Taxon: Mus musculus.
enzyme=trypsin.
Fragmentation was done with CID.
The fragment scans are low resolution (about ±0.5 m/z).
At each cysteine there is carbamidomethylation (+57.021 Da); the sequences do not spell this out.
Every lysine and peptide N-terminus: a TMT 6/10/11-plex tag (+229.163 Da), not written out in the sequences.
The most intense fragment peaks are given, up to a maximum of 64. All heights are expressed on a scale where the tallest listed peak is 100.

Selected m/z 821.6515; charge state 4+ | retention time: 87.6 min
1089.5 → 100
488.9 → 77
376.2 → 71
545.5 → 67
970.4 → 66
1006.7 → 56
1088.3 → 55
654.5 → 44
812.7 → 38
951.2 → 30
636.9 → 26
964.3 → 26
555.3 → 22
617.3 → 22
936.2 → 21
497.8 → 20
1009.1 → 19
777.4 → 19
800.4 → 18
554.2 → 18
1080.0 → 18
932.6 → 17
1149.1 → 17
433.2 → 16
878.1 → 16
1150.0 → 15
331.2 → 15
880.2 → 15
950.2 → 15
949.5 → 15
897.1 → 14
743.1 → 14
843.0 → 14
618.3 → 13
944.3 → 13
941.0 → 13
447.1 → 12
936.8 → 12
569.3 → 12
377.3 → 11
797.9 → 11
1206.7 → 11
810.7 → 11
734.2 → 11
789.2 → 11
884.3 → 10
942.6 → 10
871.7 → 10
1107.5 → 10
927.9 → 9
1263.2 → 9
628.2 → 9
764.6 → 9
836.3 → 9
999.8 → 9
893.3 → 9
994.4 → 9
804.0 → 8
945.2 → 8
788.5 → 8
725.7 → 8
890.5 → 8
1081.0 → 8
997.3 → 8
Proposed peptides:
1. TPPEPAATLCEQCDVLYCATCQLK | near certain, 99%
Elemental formula: C134[13C]8H229N33[15N]2O45S4; Precursor mass error: -0.9 ppm; Intensity explained: 37%; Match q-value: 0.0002; Species: Mus musculus; Order taken from the database: P2-E4, P5-A7, D14-V15, A19-T20, Q22-L23
Fragment annotation:
376.2	y1 +K
617.3	y3 +QL
777.4	y4 +C
949.5	y6 +AT
555.3	y7++ +C
636.9	y8++ +Y
800.4	y11++ +DVL
880.2	y12++ +C
944.3	y13++ +Q
1009.1	y14++ +E
331.2	b1 +T
654.5	b4 +PPE
893.3	b7 +PAA
994.4	b8 +T
1107.5	b9 +L
843.0	b13++
950.2	b15++ +DV
1006.7	b16++ +L
1088.3	b17++ +Y
941.0	b15-H2O++
377.3	y1 13C